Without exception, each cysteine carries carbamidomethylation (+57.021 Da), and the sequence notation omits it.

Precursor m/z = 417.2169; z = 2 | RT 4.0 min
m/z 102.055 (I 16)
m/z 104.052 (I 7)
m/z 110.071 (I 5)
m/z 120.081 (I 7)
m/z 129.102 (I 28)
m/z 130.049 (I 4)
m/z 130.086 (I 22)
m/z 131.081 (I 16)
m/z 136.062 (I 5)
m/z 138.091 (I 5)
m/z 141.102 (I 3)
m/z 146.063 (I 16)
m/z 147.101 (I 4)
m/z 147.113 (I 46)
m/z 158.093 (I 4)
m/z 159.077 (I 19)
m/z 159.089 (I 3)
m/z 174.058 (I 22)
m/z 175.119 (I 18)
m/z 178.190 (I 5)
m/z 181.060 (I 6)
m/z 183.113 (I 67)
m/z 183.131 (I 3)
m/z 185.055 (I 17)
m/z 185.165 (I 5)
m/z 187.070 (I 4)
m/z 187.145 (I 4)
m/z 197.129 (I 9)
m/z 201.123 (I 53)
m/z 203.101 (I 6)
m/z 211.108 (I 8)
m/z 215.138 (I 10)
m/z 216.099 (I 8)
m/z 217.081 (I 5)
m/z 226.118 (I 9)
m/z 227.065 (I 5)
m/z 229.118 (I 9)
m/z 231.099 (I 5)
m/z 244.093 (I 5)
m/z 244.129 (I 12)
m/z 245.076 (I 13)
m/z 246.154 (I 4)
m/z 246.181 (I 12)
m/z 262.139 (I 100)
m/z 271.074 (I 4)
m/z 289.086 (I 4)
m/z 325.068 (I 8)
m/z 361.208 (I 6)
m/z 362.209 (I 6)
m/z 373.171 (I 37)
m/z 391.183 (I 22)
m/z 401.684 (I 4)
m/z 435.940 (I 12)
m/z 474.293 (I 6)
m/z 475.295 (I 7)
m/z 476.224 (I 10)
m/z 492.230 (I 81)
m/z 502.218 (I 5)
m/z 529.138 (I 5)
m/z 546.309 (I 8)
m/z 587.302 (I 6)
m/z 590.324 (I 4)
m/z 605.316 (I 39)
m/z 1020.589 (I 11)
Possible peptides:
#1 EVLTEDK	confident
Modified residues: none
Chemical formula: C35H60N8O15
Theoretical neutral mass: 832.4178 Da
Precursor mass error: +1.7 ppm
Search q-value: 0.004
Observed mass: 832.419 Da
Assignments: 102.055 [a1] | 129.102 [y1-H2O] | 130.086 [y1-NH3] | 147.113 [y1] | 187.145 [int(LT-CO)] | 197.129 [int(LT-H2O)] | 201.123 [a2] | 203.101 [int(TE-CO)] | 211.108 [b2-H2O] | 215.138 [int(LT)] | 217.081 [int(ED-CO)] | 227.065 [int(ED-H2O)] | 229.118 [b2] | 231.099 [int(TE)] | 244.129 [y2-H2O] | 245.076 [int(ED)] | 262.139 [y2] | 373.171 [y3-H2O] | 391.183 [y3] | 492.230 [y4] | 587.302 [y5-H2O] | 605.316 [y5]

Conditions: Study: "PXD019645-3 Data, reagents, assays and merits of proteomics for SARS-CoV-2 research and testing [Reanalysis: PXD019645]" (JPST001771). Sample conditions: material: cells. enzyme=trypsin. The instrument was Orbitrap Fusion Lumos.